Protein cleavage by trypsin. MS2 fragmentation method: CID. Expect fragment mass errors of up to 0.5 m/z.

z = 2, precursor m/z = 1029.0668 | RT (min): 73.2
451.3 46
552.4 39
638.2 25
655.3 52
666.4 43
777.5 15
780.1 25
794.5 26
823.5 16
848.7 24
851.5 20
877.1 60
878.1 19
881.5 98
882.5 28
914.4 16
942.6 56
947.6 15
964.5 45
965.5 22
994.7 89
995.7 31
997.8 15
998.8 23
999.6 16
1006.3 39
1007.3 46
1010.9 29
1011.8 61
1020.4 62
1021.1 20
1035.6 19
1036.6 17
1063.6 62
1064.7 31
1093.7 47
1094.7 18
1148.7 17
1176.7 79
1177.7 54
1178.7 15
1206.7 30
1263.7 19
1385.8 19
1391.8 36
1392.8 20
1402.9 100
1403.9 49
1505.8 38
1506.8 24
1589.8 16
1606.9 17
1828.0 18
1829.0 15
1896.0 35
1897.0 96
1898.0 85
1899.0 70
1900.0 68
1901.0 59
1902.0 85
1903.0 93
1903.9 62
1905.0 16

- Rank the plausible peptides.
  (ac)-MMGHRPVLVLSQNTK(tmtpro)
Probability: 0.99

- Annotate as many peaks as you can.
  * 451.3 = y1
* 552.4 = y2
* 666.4 = y3
* 794.5 = y4
* 881.5 = y5
* 994.7 = y6
* 1093.7 = y7
* 1206.7 = y8
* 1402.9 = y10
* 780.1 = y11(2+)
* 848.7 = y12(2+)
* 877.1 = y13(2+)
* 942.6 = y14(2+)
* 655.3 = b5
* 851.5 = b7
* 964.5 = b8
* 1063.6 = b9
* 1176.7 = b10
* 1263.7 = b11
* 1391.8 = b12
* 1505.8 = b13
* 1606.9 = b14
* 777.5 = y4-NH3
* 1385.8 = y10-NH3
* 638.2 = b5-NH3
* 1589.8 = b14-NH3
* 823.5 = a7
* 1035.6 = a9
* 1148.7 = a10
* 1020.4 = p-H2O(2+)
* 882.5 = y5+i
* 965.5 = b8+i
* 995.7 = y6+i
* 1064.7 = b9+i
* 1094.7 = y7+i
* 1177.7 = b10+i
* 1392.8 = b12+i
* 1403.9 = y10+i
* 1506.8 = b13+i

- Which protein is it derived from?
  T-complex protein 1 subunit gamma (CCT3, P49368), residues 1 to 15.

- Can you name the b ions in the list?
  b5, b7, b8, b9, b10, b11, b12, b13 and b14.

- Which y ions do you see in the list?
  y1, y2, y3, y4, y5, y6, y7, y8, y10, y11, y12, y13 and y14.

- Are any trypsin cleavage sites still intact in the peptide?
  None.